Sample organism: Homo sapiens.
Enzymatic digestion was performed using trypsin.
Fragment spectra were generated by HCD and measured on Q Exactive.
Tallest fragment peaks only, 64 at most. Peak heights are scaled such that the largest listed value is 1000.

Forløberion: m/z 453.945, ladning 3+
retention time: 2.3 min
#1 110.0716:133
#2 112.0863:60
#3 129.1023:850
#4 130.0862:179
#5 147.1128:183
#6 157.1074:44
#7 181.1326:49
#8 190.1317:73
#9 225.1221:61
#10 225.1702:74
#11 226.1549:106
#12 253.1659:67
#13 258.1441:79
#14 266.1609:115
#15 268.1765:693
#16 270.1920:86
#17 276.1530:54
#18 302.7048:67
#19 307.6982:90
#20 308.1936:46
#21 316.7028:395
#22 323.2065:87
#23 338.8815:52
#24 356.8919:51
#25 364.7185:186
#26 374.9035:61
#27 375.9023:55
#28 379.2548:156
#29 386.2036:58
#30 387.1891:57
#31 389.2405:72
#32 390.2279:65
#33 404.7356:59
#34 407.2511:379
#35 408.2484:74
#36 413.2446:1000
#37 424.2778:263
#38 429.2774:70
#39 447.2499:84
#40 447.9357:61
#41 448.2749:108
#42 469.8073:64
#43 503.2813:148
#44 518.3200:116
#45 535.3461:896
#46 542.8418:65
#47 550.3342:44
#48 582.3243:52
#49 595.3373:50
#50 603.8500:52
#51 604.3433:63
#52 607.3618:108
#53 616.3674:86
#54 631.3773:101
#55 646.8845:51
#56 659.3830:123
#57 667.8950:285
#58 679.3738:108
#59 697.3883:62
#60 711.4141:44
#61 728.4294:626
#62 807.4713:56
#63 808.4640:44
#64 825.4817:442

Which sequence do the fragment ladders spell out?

A precursor at m/z 453.945 with charge 3+ means a neutral mass of 1358.813 Da.

Start at 19.018 (water plus a proton) and follow the y series from the C-terminus:
y1 147.1128: +128.0950 = K
y2 276.1530: +129.0402 = E
y4 503.2813: +227.1283 = perhaps A + R, or L/I + N, or Q + V (order unknown)
y5 631.3773: +128.0960 = K
y6 728.4294: +97.0521 = P
y7 825.4817: +97.0523 = P
From the last y ion to the whole peptide (MH+): 534.34 = a gap, left open

b ions in order from the N-terminus, measured from a proton (1.007):
b2 270.1920: +269.1847 = perhaps L/I + R (order unknown)
b3 407.2511: +137.0591 = H
b4 535.3461: +128.0950 = K

Putting the steps together: (269.1847 Da)HKPPK(227.1283 Da)EK. This is not a full sequence.

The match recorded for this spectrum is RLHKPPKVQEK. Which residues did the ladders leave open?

The gap of 269.1847 is RL, calculated 269.185.
The gap of 227.1283 is VQ, calculated 227.127.
Calculated mass 1358.815 Da; observed 1358.813 Da.

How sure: 99%
Peaks accounted for: y1 = 147.11, y2 = 276.15, y4 = 503.28, y5 = 631.38, y6 = 728.43, y6^2+ = 364.72, y7 = 825.48, y7^2+ = 413.24, b2 = 270.19, b3 = 407.25, b4 = 535.35, b4^2+ = 268.18, b5^2+ = 316.70, b7^2+ = 429.28, b9^2+ = 542.84, b10^2+ = 607.36, y1-18 = 129.10, y1-17 = 130.09, y2-18 = 258.14, y3-18 = 386.20, y3-17 = 387.19, y7-18 = 807.47, y7-17^2+ = 404.74, b2-17 = 253.17, b3-18 = 389.24, b3-17 = 390.23, b4-17 = 518.32, b5-18^2+ = 307.70, b5-17^2+ = 308.19, b8-18^2+ = 469.81, a3 = 379.25, KP internal = 226.15, HK internal = 266.16, KPP internal = 323.21, PPKVQ internal = 550.33, PKVQE internal = 582.32, PPKVQE internal = 679.37, immonium H = 110.07, immonium R-17 = 112.09